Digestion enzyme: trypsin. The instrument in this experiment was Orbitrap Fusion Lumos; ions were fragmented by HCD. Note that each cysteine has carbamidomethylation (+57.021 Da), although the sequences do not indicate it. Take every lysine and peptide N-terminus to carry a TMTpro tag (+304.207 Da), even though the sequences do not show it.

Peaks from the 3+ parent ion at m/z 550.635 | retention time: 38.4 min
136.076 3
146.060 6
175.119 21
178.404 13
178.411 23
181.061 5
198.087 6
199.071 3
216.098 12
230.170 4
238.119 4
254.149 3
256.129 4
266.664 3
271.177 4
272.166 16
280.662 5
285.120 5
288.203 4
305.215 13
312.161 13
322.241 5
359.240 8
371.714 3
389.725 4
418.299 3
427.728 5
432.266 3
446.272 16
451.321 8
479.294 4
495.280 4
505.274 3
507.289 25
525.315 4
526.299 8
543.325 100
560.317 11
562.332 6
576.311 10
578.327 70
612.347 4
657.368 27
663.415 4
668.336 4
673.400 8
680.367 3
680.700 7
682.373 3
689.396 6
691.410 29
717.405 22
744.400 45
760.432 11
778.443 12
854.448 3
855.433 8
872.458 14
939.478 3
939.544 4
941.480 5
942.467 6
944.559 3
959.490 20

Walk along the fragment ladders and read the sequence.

Precursor neutral mass is 1648.883 Da (m/z 550.635, charge state 3+).

y series | from C-terminus | start H2O + H+ (19.018):
y1 175.119: +156.101 = R
y2 288.203: +113.084 = L/I
y3 359.240: +71.037 = A
y4 446.272: +87.032 = S
y5 543.325: +97.053 = P
y6 657.368: +114.043 = N
y7 744.400: +87.032 = S
y8 872.458: +128.058 = Q
y9 959.490: +87.032 = S
Subtracting the last y ion from MH+: 690.40 = an unread stretch

b series, reading in from the N-terminus, initial value a proton (1.007):
b(n) 507.289: +506.282 = a gap, perhaps A + M, or D + S, after taking off the terminal +304.21
b(n) 578.327: +71.038 = A
b(n) 691.410: +113.083 = L/I
b(n) 778.443: +87.033 = S

That gives [506.282 Da]ALSQSNPSALR; these steps do not settle the rest. Mass does not tell L from I, so L stands for either.

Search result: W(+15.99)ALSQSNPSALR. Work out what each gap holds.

506.282: (+304.21)-W(+15.99), 506.281 by calculation
Whole peptide: calculated 1648.886 Da, measured 1648.883.

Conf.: fairly confident, 90%
Interpreted peaks: y1 at 175.119; int. SQ-H2O at 198.087; int. SQ at 216.098; int. PSA-H2O at 238.119; int. PSA at 256.129; y2-NH3 at 271.177; y5 2+ at 272.166; y2 at 288.203; cleaved tag at 305.215; y3 at 359.240; y8-H2O 2+ at 427.728; y4 at 446.272; a1 at 479.294; b1 at 507.289; y5-H2O at 525.315; y5-NH3 at 526.299; y5 at 543.325; b2-H2O at 560.317; b2 at 578.327; y6 at 657.368; a3 at 663.415; b3-H2O at 673.400; b3 at 691.410; y7 at 744.400; b4-H2O at 760.432; b4 at 778.443; y8-H2O at 854.448; y8-NH3 at 855.433; y8 at 872.458; y9-H2O at 941.480; y9-NH3 at 942.467; y9 at 959.490